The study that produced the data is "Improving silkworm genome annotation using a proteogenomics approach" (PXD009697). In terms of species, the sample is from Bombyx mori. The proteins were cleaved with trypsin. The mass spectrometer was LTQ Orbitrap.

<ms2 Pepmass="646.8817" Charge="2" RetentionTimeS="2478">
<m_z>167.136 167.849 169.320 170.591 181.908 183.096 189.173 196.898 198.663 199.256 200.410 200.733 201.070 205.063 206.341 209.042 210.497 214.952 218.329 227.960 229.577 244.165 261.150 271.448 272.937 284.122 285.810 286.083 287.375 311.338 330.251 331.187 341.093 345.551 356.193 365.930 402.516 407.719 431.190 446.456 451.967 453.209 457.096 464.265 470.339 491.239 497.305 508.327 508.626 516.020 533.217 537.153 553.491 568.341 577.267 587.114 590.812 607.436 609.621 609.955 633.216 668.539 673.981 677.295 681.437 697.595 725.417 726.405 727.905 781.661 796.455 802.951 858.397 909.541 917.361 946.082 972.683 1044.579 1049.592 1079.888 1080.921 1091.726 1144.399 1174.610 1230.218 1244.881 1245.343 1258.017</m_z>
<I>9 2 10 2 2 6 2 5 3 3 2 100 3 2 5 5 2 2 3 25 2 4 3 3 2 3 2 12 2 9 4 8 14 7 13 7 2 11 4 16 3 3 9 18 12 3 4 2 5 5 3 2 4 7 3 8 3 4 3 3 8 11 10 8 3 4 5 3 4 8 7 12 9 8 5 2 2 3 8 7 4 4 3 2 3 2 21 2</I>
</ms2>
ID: AAAGLLDLPNLPK 90%
Precursor mass error: -0.9 ppm | Explained intensity: 8% | Backbone bonds with an ion: 5 of 12 | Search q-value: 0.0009 | Observed mass: 1291.749 Da
Matched peaks: 244.165 [y2]; 568.341 [y5]; 681.437 [y6]; 796.455 [y7]; 909.541 [y8]; 497.305 [b6]; 725.417 [b8]; 1049.592 [b11]